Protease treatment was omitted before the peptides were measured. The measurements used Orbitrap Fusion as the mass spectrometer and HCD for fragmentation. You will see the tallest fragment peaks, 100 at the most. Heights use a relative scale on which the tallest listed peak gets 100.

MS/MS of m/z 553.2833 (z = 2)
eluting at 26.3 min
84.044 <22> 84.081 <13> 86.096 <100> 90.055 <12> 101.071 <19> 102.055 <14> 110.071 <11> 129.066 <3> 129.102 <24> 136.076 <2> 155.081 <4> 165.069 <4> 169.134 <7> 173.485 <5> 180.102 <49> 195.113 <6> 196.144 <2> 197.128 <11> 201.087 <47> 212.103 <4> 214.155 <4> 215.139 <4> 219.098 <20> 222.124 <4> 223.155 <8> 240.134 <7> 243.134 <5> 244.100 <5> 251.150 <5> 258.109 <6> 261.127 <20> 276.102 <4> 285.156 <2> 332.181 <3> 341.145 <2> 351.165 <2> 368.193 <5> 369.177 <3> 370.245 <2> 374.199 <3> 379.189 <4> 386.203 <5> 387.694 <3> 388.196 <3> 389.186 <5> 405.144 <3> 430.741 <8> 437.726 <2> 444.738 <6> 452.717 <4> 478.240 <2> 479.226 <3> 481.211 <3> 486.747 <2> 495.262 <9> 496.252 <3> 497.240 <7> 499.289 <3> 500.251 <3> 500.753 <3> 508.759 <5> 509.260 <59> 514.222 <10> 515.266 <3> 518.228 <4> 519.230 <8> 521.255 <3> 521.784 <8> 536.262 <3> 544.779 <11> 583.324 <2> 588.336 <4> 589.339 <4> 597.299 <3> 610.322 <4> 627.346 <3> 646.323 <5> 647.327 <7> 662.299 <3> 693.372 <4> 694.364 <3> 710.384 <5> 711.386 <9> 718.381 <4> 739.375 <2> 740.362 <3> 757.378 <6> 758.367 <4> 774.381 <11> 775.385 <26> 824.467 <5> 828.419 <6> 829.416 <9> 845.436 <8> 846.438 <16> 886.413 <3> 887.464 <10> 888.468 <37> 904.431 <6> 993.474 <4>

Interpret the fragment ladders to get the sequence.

The neutral mass calculated from the precursor m/z 553.2833 and charge 2+ is 1104.552 Da.

From a start of water plus a proton (19.018), the y ions read from the C-terminal end:
y1 90.055: +71.037 = A
y2 219.098: +129.043 = E
y3 332.181: +113.083 = L/I
y5 588.336: +256.155 = a mass that would fit K + Q
y7 845.436: +257.100 = a mass that would fit A + W, or E + Q
Gap from the last y ion to MH+: 260.12 = a mass that would fit L/I + M(+15.99), or P + Y

b-ion ladder, read starting at the N-terminus, from a single proton (1.007):
b2 261.127: +260.120 = a mass that would fit L/I + M(+15.99), or P + Y
b3 389.186: +128.059 = Q
b4 518.228: +129.042 = E
b5 646.323: +128.095 = K
b6 774.381: +128.058 = Q
b7 887.464: +113.083 = L/I
Final b -> MH+ less water: 200.08 = a mass that would fit A + E

Putting the steps together: <260.120>QEKQLEA. This is not a full sequence. Leu and Ile weigh the same, so both are written L.

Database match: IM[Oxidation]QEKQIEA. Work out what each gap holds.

- IM[Oxidation]: calculated 260.119, observed 260.120
Calculated mass 1104.549 Da; observed 1104.552 Da.

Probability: 0.99
Identified fragments: 84.044 (Imm-E-H2O), 84.081 (Imm-K-NH3), 86.096 (Imm-L/I), 90.055 (y(1)), 101.071 (Imm-Q), 102.055 (Imm-E), 197.128 (b(2)-CH4SO), 201.087 (y(2)-H2O), 219.098 (y(2)), 261.127 (b(2)), 332.181 (y(3)), 368.193 (int QEK-H2O), 370.245 (int KQI), 386.203 (int QEK), 387.694 (b(6)++), 389.186 (b(3)), 405.144 (int M[Oxidation]QE), 499.289 (int EKQI), 508.759 (b(8)++), 518.228 (b(4)), 588.336 (y(5)), 646.323 (b(5)), 710.384 (b(6)-CH4SO), 774.381 (b(6)), 845.436 (y(7)), 887.464 (b(7))